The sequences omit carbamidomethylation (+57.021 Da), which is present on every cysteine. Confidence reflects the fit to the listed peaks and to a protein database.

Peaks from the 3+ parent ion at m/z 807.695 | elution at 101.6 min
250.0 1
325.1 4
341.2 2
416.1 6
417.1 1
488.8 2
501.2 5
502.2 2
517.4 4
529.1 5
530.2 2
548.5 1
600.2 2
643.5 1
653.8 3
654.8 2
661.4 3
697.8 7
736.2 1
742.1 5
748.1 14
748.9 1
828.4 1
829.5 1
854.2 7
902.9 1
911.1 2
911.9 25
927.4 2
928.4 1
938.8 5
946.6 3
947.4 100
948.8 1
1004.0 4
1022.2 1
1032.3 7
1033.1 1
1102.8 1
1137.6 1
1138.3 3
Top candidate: [Gln->pyro-Glu]-QSCGIADLVTSCLGGRNNRCAE
ID confidence: 99%
Modifications: cyclisation to pyroglutamate on the N-terminus
Molecular formula: C94H157N33O36S3
Calculated monoisotopic mass: 2420.0631 Da
Backbone bonds with an ion: 9 of 21
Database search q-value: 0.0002
Order not fixed by the main ion series: Q1-C3, L8-V9, C12-N17, N18-E22
Fragment matches: y(17)++ at 947.4; y(16)++ at 911.9; y(13)++ at 748.1; y(12)++ at 697.8; y(15)++ at 854.2; y(19)++ at 1032.3; b(4) at 416.1; a(5) at 501.2; b(5) at 529.1; y(5)++ at 325.1; y(11)++ at 653.8; b(6) at 600.2; b(5) isotope at 530.2; b(9) at 927.4; b(9) isotope at 928.4; b(4) isotope at 417.1

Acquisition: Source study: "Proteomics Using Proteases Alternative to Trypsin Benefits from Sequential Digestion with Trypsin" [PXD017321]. The origin of the sample is Schizosaccharomyces pombe OY26. Sample conditions: strain: oy26; material: whole cell lysate; extract: in-gel digest with GluC. Digested with Glu-C. Peptides were fragmented with CID and the spectra were recorded on LTQ Orbitrap Elite. Fragment masses are of low resolution, good to about 0.5 m/z.